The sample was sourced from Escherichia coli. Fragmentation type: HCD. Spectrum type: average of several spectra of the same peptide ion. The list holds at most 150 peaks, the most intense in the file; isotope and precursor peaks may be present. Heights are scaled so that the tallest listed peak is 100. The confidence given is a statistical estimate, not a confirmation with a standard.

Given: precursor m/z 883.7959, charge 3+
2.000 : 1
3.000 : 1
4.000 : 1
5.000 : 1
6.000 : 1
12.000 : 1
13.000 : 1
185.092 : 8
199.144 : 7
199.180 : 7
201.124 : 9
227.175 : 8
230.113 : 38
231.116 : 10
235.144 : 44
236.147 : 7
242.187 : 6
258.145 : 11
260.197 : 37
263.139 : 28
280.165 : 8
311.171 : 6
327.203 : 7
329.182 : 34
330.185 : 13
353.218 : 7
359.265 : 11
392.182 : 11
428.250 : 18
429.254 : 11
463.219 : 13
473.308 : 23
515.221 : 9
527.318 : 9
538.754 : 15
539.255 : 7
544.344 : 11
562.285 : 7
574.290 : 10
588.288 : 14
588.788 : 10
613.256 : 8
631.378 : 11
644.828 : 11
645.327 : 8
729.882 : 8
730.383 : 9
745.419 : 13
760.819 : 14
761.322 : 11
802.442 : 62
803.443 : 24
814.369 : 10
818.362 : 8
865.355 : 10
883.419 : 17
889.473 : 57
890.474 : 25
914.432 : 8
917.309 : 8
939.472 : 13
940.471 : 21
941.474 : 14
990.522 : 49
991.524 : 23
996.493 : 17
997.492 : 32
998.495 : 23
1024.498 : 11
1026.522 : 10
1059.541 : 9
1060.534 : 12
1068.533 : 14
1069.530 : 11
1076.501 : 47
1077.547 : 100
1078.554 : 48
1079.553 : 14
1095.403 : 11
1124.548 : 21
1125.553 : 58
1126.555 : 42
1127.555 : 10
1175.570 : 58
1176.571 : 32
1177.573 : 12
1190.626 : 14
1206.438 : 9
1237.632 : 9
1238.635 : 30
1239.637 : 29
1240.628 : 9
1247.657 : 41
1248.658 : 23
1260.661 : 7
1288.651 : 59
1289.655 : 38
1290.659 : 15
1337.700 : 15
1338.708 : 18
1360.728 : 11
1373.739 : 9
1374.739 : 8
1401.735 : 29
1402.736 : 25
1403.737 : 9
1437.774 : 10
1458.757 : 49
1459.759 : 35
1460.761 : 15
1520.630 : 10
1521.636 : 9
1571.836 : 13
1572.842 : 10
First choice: YVEAVGREGDVLLGISTSGN(+0.98)SANVIK
ID confidence: leaning
Other contenders: YVEAVGR(+0.98)EGDVLLGISTSGNSANVIK (doubtful)
These differ only in where the modification sits.
Protein match: Phosphoheptose isomerase (gmhA, P63224)
Protein positions: 104-129
Species: Escherichia coli
Ions assigned for the first candidate:
- 260.197: y2
- 359.265: y3
- 473.308: y4
- 544.344: y5
- 631.378: y6
- 263.139: b2
- 392.182: b3
- 463.219: b4
- 562.285: b5
- 1076.501: b10
- 538.754: b10(2+)
- 1175.570: b11
- 588.288: b11(2+)
- 1288.651: b12
- 644.828: b12(2+)
- 1401.735: b13
- 1458.757: b14
- 729.882: b14(2+)
- 1571.836: b15
- 242.187: y2-18
- 527.318: y5-17
- 1060.534: y11-18
- 235.144: a2
- 1260.661: a12
- 1373.739: a13
- 258.145: internal-GIS
- 327.203: internal-NVI
- 236.147: a2 isotope
- 539.255: b10(2+) isotope
- 588.788: b11(2+) isotope
- 645.327: b12(2+) isotope
- 730.383: b14(2+) isotope
- 1176.571: b11 isotope
- 1177.573: b11 2nd isotope
- 1289.655: b12 isotope
- 1290.659: b12 2nd isotope
- 1374.739: a13 isotope
- 1402.736: b13 isotope
- 1403.737: b13 2nd isotope
- 1459.759: b14 isotope
- 1460.761: b14 2nd isotope
- 1572.842: b15 isotope